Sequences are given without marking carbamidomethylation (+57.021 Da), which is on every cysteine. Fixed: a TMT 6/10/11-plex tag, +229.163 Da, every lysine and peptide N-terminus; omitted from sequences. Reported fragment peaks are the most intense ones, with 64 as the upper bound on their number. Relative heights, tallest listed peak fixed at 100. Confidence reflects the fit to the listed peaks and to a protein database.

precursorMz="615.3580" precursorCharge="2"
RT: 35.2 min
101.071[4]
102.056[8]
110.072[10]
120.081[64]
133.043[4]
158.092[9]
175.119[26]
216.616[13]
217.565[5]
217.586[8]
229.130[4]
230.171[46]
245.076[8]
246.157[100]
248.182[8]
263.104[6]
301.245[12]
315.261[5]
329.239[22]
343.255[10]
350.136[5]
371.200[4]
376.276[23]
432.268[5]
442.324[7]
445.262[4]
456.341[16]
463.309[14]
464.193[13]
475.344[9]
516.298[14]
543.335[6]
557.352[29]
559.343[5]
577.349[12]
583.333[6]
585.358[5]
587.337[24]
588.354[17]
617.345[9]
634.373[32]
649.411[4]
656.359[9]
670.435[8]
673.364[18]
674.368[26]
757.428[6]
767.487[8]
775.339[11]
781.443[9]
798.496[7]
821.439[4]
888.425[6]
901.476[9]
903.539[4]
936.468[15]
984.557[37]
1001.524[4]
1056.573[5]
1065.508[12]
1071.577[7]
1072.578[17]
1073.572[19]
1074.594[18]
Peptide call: VLDLQADAR
ID confidence: 99%
Also possible: none in contention
Molecular formula: C50[13C]4H93N14[15N]O17 | Calculated mass: 1228.6978 Da | Share of listed intensity explained: 39% | Bond coverage: 7 of 8 | Protein match: Endoplasmic reticulum transmembrane helix translocase (Atp13a1, A6KAB6) | Location: 366-374 | Neutral mass: 1228.701 Da | Order not shown by the fragments: A6-D7
Fragment annotation: imm Q at 101.07, y1-NH3 at 158.09, y1 at 175.12, y4++ at 216.62, y2-NH3 at 229.13, cleaved tag at 230.17, y2 at 246.16, a1 at 301.25, b1 at 329.24, b2 at 442.32, b3 at 557.35, b4 at 670.44, y6 at 673.36, b5 at 798.50, y8 at 901.48, b7 at 984.56

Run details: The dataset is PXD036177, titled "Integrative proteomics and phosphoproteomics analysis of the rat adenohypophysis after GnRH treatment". The sample derives from Rattus norvegicus. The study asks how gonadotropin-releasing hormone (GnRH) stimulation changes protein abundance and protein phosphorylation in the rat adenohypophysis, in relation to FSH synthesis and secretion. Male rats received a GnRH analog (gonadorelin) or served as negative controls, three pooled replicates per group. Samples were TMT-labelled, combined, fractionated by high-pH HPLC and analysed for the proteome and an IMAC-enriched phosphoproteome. The sample: material: adenohypophysis; multiplexed conditions: negative control and GnRH (gonadorelin) treated. The protein sample was treated with trypsin for digestion. For these measurements the instrument was Q Exactive HF and fragmentation was done by HCD.